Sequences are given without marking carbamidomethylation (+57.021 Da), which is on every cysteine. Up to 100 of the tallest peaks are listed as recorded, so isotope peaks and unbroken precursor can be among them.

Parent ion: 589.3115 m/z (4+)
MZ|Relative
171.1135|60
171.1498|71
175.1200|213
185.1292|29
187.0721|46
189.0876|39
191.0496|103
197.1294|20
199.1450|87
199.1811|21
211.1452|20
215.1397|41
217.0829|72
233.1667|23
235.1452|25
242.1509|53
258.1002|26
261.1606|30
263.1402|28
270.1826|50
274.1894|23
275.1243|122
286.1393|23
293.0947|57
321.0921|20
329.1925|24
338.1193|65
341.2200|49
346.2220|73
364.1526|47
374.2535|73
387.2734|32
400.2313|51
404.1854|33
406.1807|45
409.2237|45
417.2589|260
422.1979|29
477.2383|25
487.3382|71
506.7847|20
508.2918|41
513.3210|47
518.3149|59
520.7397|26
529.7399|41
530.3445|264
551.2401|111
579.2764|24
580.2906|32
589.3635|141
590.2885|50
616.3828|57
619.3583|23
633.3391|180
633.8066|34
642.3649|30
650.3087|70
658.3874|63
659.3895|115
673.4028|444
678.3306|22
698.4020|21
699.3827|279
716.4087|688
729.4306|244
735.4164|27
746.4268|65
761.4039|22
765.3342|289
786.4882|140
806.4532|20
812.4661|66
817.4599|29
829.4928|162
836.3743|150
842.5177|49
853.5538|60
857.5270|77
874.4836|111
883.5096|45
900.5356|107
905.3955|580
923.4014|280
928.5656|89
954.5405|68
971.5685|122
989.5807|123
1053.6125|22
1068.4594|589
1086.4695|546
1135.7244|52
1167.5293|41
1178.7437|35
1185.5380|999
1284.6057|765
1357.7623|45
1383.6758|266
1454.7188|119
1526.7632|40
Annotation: internal-VA = 171.11, internal-VV-CO = 171.15, y1+ = 175.12, internal-AL = 185.13, internal-DA = 187.07, internal-VV = 199.15, internal-YV-CO = 235.15, internal-VAA = 242.15, internal-YV = 263.14, internal-VVA = 270.18, b2+ = 275.12, internal-VDA = 286.14, y2-NH3+ = 329.19, internal-VVAA = 341.22, y2+ = 346.22, y3-NH3+ = 400.23, b3-H2O+ = 404.19, y3+ = 417.26, b3+ = 422.20, y4-NH3+ = 513.32, y4+ = 530.34, b4+ = 551.24, b11-H2O++ = 633.81, y5-NH3+ = 642.36, b5+ = 650.31, y5+ = 659.39, y6-H2O+ = 698.40, y6-NH3+ = 699.38, y6+ = 716.41, b6+ = 765.33, y7-NH3+ = 812.47, y7+ = 829.49, b7+ = 836.37, y8-NH3+ = 883.51, y8+ = 900.54, b8-H2O+ = 905.40, b8+ = 923.40, y9-NH3+ = 954.54, y9+ = 971.57, y10-NH3+ = 1053.61, b9-H2O+ = 1068.46, b9+ = 1086.47, b10-H2O+ = 1167.53, b10+ = 1185.54, b11+ = 1284.61, b12+ = 1383.68, b13+ = 1454.72
Ranked matches:
#1 HHFEVDASYVVVAALGELAK[Carbamyl]R (0.90)
Monoisotopic mass: 2353.2179 Da | Intensity explained: 71% | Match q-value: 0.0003 | Organism: Enterobacter cloacae | Measured neutral mass: 2353.217 Da | Residues whose order the peaks leave open: none

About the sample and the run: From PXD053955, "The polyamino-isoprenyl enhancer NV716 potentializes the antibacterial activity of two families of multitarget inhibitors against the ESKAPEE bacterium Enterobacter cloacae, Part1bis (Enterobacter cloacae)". The material is from Enterobacter cloacae. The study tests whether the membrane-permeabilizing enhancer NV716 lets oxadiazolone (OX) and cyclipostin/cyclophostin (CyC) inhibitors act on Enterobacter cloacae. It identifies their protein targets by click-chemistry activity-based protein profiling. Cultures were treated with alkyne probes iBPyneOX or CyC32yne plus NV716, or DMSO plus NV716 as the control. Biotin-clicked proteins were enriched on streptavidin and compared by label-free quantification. Conditions of this sample: strain: ATCC 23355; material: cell lysate; extract: streptavidin enrichment of click-labelled proteins. Proteins were proteolysed with trypsin. The instrument was Q Exactive Plus. These are deconvoluted peaks, so an ion of higher charge, the precursor included, can appear at its 1+ m/z.